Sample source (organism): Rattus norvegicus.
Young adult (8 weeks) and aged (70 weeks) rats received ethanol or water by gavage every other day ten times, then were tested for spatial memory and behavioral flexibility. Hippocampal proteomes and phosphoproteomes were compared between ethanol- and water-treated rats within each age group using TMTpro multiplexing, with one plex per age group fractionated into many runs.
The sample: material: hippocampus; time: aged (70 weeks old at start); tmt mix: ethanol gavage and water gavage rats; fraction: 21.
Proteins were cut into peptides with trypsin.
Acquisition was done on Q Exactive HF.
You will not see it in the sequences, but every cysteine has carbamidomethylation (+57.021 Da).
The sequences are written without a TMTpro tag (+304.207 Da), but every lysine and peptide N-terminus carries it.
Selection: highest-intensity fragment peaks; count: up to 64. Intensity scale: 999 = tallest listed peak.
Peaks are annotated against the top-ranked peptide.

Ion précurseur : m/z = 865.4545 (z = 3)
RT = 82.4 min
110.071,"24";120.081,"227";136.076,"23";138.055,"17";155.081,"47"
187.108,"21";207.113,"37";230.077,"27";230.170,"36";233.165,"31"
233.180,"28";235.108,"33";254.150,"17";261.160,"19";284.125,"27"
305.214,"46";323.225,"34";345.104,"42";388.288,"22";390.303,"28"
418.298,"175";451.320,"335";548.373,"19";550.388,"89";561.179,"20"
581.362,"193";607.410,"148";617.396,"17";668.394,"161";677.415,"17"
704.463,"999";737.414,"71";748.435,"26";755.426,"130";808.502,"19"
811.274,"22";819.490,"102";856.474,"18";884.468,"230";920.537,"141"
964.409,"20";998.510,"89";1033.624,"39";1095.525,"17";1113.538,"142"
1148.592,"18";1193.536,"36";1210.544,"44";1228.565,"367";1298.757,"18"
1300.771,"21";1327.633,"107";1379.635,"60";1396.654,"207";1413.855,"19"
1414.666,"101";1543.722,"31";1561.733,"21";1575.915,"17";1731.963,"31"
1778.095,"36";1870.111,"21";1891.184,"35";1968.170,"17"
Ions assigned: y(1) +K 451.32, y(2) +V 550.39, y(3) +G 607.41, y(4) +P 704.46, y(5) +D 819.49, y(6) +T 920.54, y(7) +I 1033.62, b(1) +I 418.30, b(2) +Y 581.36, b(3) +S 668.39, b(4) +S 755.43, b(5) +E 884.47, b(6) +N 998.51, b(7) +D 1113.54, b(8) +D 1228.57, b(9) +V 1327.63, b(10) +S 1414.67, b(11) +F 1561.73, b(4)-H2O 737.41, b(7)-H2O 1095.53, b(8)-H2O 1210.54, b(10)-H2O 1396.65, b(11)-H2O 1543.72, a(1) 390.30, a(5) 856.47, internal PG 155.08, internal VS 187.11, internal SF-CO 207.11, internal ND 230.08, internal FI-CO 233.17, internal SF 235.11, internal PGV 254.15, internal FI 261.16, internal NDD 345.10, imm(F) 120.08, imm(Y) 136.08, whole tag 305.21
Suggested sequence: IYSSENDDVSFITDPGVK
Estimated confidence: 0.99
PTMs: only the fixed ones; Calculated monoisotopic mass: 2593.3409 Da; Share of listed intensity explained: 87%; Cleavages seen: 17 of 17; From protein: Heat shock 70 kDa protein 12A (Hspa12a, A0A8I6A691); Location: 618-635; Neutral mass: 2593.342 Da